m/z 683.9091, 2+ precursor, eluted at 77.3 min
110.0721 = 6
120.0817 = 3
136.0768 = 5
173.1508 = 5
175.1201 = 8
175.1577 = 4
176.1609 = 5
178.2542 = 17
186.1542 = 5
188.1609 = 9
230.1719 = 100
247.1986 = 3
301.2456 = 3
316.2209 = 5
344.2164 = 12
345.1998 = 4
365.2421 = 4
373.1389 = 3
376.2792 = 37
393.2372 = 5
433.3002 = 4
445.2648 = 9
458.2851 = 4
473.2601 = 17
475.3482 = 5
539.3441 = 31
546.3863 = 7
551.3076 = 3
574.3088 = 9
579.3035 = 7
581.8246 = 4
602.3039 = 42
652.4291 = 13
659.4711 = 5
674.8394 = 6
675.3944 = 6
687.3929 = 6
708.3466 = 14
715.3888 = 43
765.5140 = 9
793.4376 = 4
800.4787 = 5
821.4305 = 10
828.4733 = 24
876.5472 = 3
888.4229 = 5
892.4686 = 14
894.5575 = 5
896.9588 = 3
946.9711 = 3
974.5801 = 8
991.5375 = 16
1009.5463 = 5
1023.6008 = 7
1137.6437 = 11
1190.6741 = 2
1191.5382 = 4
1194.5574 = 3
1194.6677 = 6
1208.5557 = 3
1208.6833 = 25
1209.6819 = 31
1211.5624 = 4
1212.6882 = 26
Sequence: (tmt)-YGEELAVK(tmt), probability 0.90
Mods: a TMT 6/10/11-plex tag on the N-terminus and a TMT 6/10/11-plex tag on K8
Molecular formula: C57[13C]8H105N11[15N]2O18
Theoretical neutral mass: 1365.7910 Da
Precursor mass error: +9.3 ppm
Intensity explained: 35%
Bonds covered: 6 of 7
Protein match: UPF0102 protein Dhaf_3740 (Dhaf_3740, B8FRJ6)
Organism: Desulfitobacterium hafniense
Neutral mass: 1365.804 Da
Marked peaks: {"y1": 376.2792, "y2": 475.3482, "y3": 546.3863, "y4": 659.4711, "y7": 974.5801, "b1": 393.2372, "b3": 579.3035, "b4": 708.3466, "b5": 821.4305, "b6": 892.4686, "b7": 991.5375, "a1": 365.2421, "a3": 551.3076, "a5": 793.4376, "precursor-NH3++": 675.3944, "Imm-Y": 136.0768, "tag ion": 230.1719}
Apparently also in the isolation window: (tmt)-NEELIYK(tmt) (2+, m/z 683.90): b2 473.2601, y2 539.3441, b3 602.3039, y3 652.4291, b4 715.3888, y4 765.5140, b5 828.4733, y5 894.5575, y6 1023.6008

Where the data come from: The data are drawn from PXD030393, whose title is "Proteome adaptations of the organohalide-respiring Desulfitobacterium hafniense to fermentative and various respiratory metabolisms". The biological material was derived from Desulfitobacterium hafniense DCB-2. Conditions of this sample: strain: DCB-2; material: cells; extract: OFF-Gel peptide fraction; fraction: 02. The digest was prepared with trypsin. Instrument: Orbitrap Fusion Lumos (fragmentation by HCD).